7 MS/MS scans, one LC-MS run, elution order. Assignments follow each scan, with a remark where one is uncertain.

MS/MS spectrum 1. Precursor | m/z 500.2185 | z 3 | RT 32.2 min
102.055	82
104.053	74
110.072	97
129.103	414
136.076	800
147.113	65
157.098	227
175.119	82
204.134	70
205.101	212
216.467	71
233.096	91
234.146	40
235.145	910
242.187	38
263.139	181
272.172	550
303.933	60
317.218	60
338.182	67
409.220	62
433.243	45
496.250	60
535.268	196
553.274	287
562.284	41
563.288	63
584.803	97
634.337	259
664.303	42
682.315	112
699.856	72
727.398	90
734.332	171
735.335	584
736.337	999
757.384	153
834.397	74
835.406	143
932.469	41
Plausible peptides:
- MLHSC[+57.0215]TSEGSAYR (99%)
Precursor mass error: -0.3 ppm
Protein: Hepatocyte growth factor activator serine protease (Hgfac, Q9R098)
Neutral mass: 1497.634 Da
Ion assignments:
102.055  imm E
104.053  imm M
110.072  imm H
136.076  imm Y
175.119  y1
338.182  y2
409.220  y3
496.250  y4
553.274  y5
664.303  y6-18
682.315  y6

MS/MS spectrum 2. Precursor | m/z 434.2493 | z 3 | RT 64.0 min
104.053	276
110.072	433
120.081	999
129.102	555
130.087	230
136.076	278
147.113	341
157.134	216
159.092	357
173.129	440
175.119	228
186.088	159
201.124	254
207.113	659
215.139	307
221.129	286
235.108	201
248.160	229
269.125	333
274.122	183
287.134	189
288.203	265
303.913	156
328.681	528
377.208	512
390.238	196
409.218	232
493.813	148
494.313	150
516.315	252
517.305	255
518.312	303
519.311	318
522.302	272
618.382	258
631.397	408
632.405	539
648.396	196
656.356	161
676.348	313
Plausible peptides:
- ATHVIMSSLITK (90%)
Precursor mass error: +3.1 ppm
Neutral mass: 1299.726 Da
Ion assignments:
104.053  imm M
110.072  imm H
129.102  y1-18
130.087  y1-17
147.113  y1
248.160  y2
409.218  b4
522.302  b5
648.396  y6

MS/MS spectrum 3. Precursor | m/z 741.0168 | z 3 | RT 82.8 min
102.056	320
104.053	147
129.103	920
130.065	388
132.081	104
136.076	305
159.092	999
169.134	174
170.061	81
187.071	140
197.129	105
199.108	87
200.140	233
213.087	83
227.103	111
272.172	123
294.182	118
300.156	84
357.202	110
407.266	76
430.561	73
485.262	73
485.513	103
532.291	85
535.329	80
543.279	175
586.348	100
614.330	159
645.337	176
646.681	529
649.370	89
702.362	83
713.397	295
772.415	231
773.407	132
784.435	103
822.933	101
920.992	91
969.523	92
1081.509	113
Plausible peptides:
- KAYSFC[+57.0215]GTVEYMAPEVVNR (60%)
Neutral mass: 2220.029 Da
Ion assignments:
102.056  imm E
104.053  imm M
136.076  imm Y
200.140  b2
300.156  y5-17^2
357.202  y6^2
713.397  y6
784.435  y7

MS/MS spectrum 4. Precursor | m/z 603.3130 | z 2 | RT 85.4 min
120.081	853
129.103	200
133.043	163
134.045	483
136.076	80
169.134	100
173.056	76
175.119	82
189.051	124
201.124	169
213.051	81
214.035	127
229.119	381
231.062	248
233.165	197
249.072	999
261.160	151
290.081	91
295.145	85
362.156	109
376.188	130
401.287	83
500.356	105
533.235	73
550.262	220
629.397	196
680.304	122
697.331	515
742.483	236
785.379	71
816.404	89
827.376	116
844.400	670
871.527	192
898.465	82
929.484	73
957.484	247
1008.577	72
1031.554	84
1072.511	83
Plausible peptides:
- SSC[+57.0215]ELEVLLR (90%)
Precursor mass error: -0.6 ppm
Protein: TRIO and F-actin-binding protein (Triobp, Q99KW3)
Neutral mass: 1204.611 Da
Ion assignments:
133.043  imm C(cam)
175.119  y1
401.287  y3
500.356  y4
629.397  y5
742.483  y6
871.527  y7
1031.554  y8
Another precursor seems to contribute: KSGNYFFLDD (2+, m/z 603.28): y1 134.045, y2 249.072, y3 362.156, b5 550.262, b6 697.331, b7 844.400, b8 957.484, b9 1072.511

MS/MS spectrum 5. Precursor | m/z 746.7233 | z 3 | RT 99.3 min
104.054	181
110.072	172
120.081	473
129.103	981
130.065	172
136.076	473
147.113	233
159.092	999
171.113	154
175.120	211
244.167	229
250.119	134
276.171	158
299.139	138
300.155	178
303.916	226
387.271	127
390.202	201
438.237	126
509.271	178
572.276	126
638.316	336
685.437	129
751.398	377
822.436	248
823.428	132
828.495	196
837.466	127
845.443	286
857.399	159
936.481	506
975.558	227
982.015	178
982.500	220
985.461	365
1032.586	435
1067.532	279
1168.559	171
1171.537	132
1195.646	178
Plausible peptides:
- FKSWPEGHFATITLTFIDK (60%)
Neutral mass: 2237.148 Da
Ion assignments:
110.072  imm H
120.081  imm F
129.103  y1-18
147.113  y1
159.092  imm W
276.171  b2
837.466  y7
845.443  y15^2
982.015  y17^2

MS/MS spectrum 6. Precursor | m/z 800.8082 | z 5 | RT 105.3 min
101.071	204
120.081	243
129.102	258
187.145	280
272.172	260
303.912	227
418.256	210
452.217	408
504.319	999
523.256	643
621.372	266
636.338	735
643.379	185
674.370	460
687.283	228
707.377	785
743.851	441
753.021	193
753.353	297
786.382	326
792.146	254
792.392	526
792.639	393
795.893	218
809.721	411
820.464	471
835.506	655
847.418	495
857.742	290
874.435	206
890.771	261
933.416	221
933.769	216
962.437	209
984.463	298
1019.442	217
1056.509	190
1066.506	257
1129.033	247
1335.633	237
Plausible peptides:
- TIKHELLPSVNDIIAVGPTHFYATNDHYFSDPFLK (60%)
Neutral mass: 3999.005 Da
Ion assignments:
120.081  imm F
129.102  y1-18
187.145  a2
418.256  b7^2
504.319  y4
674.370  b12^2
753.021  y19^3
753.353  y19^3 13C
809.721  y21^3
835.506  b7
847.418  y22^3
1129.033  y19^2

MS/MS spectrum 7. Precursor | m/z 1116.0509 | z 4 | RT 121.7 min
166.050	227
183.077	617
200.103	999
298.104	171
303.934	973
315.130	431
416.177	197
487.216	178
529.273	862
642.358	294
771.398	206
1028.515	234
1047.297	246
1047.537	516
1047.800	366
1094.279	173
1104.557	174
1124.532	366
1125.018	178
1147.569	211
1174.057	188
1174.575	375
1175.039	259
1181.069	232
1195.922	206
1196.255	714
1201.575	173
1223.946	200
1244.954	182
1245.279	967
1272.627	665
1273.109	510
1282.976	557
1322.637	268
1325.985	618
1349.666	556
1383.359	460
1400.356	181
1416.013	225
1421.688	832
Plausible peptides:
- AQDTAELFFEDVRLPANALLGEENKGFYYLM[+15.9949]QELPQER (90%)
Precursor mass error: +2.5 ppm
Protein: Long-chain specific acyl-CoA dehydrogenase, mitochondrial (Acadl, P51174)
Neutral mass: 4460.174 Da
Ion assignments:
183.077  b2-17
200.103  b2
298.104  b3-17
315.130  b3
416.177  b4
487.216  b5
529.273  y4
642.358  y5
771.398  y6
1195.922  y30^3
1196.255  y30^3 13C
1244.954  y31^3
1272.627  y21^2
1322.637  y10

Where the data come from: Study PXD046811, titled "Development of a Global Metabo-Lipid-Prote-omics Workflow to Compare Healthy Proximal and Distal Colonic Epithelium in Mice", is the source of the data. The sample analysed here came from Mus musculus. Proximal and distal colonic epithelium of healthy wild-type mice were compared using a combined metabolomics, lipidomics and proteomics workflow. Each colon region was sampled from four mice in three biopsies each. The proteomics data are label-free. Digestion protease: trypsin. Instrument used: Q Exactive HF-X. Fragmentation used: HCD.